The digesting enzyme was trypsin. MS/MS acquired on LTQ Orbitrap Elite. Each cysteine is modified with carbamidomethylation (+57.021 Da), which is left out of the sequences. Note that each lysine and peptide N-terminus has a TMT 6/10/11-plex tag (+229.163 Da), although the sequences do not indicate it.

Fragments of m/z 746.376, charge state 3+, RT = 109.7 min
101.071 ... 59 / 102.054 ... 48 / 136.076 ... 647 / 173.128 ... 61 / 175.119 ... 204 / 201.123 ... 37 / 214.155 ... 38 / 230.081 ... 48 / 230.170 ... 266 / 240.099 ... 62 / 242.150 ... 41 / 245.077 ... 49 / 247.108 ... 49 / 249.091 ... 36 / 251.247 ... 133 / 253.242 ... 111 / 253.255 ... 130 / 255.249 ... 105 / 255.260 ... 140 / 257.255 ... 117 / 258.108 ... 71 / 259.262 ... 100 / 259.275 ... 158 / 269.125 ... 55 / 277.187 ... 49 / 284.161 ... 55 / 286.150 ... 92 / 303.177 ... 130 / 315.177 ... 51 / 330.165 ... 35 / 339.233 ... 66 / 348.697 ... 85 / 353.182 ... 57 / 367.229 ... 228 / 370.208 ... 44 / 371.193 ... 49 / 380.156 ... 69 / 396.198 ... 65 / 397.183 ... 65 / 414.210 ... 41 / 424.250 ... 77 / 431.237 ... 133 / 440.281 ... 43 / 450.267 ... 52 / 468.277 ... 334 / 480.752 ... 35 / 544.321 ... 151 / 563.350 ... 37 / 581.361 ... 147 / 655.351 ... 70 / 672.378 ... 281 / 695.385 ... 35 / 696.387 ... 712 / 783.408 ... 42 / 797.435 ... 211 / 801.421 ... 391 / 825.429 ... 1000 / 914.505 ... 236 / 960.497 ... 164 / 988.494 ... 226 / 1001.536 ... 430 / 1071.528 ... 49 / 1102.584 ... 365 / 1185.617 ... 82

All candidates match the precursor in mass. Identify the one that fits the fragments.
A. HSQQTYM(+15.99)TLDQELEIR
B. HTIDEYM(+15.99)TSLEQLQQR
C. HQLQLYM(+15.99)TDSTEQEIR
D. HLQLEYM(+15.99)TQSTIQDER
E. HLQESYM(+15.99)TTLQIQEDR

Answer: B
Matched ions (b and y): 2 for A, 16 for B, 2 for C, 2 for D and 2 for E.

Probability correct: 99%
Matched peaks:
101.071: Imm-Q
102.054: Imm-E
136.076: Imm-Y
173.128: internal SL-CO
175.119: y1
201.123: internal SL
214.155: internal QL-CO
230.170: intact tag
240.099: internal EQ-H2O
242.150: internal QL
245.077: internal DE
249.091: internal M(+15.99)T
258.108: internal EQ
286.150: y2-NH3
303.177: y2
330.165: internal TID
339.233: a1
348.697: b4^2
353.182: internal LEQ-H2O
367.229: b1
370.208: internal QLQ
371.193: internal LEQ
414.210: y3-NH3
431.237: y3
440.281: a2
450.267: b2-H2O
468.277: b2
544.321: y4
563.350: b3-H2O
581.361: b3
655.351: y5-NH3
672.378: y5
696.387: b4
783.408: y6-H2O
797.435: a5
801.421: y6
825.429: b5
914.505: y7
960.497: a6
988.494: b6
1001.536: y8
1071.528: b7-CH4SO
1102.584: y9
1185.617: y10-CH4SO